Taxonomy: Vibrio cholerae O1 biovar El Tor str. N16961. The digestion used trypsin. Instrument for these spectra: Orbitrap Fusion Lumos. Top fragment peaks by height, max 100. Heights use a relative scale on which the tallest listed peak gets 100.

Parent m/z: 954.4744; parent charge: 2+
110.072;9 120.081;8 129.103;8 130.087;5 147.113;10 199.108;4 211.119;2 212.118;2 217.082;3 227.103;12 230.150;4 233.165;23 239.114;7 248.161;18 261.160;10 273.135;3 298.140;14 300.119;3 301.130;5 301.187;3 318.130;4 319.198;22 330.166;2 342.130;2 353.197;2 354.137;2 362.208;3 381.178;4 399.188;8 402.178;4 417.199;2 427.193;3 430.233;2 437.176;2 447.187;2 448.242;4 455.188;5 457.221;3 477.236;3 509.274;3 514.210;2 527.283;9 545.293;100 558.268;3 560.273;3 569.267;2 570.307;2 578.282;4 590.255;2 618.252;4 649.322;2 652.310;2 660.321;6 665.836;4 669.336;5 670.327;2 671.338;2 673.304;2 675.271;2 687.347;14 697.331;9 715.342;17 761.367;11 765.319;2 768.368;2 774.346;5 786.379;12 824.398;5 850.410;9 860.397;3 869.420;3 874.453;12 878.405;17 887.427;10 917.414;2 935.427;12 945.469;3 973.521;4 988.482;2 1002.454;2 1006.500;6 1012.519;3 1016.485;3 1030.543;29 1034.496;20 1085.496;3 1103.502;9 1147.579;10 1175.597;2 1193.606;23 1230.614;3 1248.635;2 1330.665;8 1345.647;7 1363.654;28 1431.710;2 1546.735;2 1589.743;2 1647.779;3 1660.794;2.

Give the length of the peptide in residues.
Residues: 17.

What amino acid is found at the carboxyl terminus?
It is lysine (K).

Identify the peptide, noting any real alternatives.
FITDTHYGVITDPEATK - 99%

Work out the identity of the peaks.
[(545.293, "y5+"), (1030.543, "y10+"), (1363.654, "b12+"), (233.165, "a2+"), (1193.606, "y11+"), (319.198, "y3+"), (1034.496, "b9+"), (248.161, "y2+"), (878.405, "b7+"), (715.342, "b6+"), (298.140, "internal PEA"), (687.347, "a6+"), (227.103, "internal PE"), (874.453, "y8+"), (786.379, "b14-H2O++"), (935.427, "b8+"), (761.367, "y7+"), (1147.579, "b10+"), (147.113, "y1+"), (261.160, "b2+"), (697.331, "b6-H2O+"), (527.283, "y5-H2O+"), (110.072, "imm. H"), (850.410, "a7+"), (1330.665, "y12+"), (129.103, "y1-H2O+"), (399.188, "internal PEAT"), (120.081, "imm. F"), (1345.647, "b12-H2O+"), (239.114, "internal TH"), (660.321, "y6+"), (1006.500, "a9+"), (301.130, "internal HY"), (824.398, "y15++"), (455.188, "internal TDTH"), (130.087, "y1-NH3+"), (230.150, "y2-H2O+"), (578.282, "b5+"), (665.836, "y12++"), (448.242, "y4+"), (199.108, "internal PE-CO"), (973.521, "y9+"), (318.130, "internal TDT"), (402.178, "internal THY"), (1230.614, "b11-H2O+"), (860.397, "b7-H2O+"), (1647.779, "y15+"), (457.221, "internal HYGV"), (945.469, "precursor-H2O++"), (300.119, "internal TDT-H2O"), (217.082, "internal TD"), (477.236, "b4+"), (273.135, "internal HY-CO"), (560.273, "b5-H2O+"), (301.187, "y3-H2O+"), (1016.485, "b9-H2O+"), (362.208, "b3+"), (1431.710, "y13+"), (1248.635, "b11+"), (1589.743, "b14+"), (430.233, "y4-H2O+"), (342.130, "internal DPE"), (1546.735, "y14+"), (211.119, "internal TH-CO"), (330.166, "internal ITD"), (917.414, "b8-H2O+"), (1660.794, "b15+"), (1175.597, "y11-H2O+")]

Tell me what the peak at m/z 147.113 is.
That's y1+ at m/z 147.113, in other words the last residue (K), charge 1+.

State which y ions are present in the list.
y1, y2, y3, y4, y5, y6, y7, y8, y9, y10, y11, y12, y13, y14 and y15.

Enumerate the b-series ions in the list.
b2, b3, b4, b5, b6, b7, b8, b9, b10, b11, b12, b14 and b15.

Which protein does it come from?
Lipoprotein-related protein (VC_1064, Q9KT41), residues 115 to 131.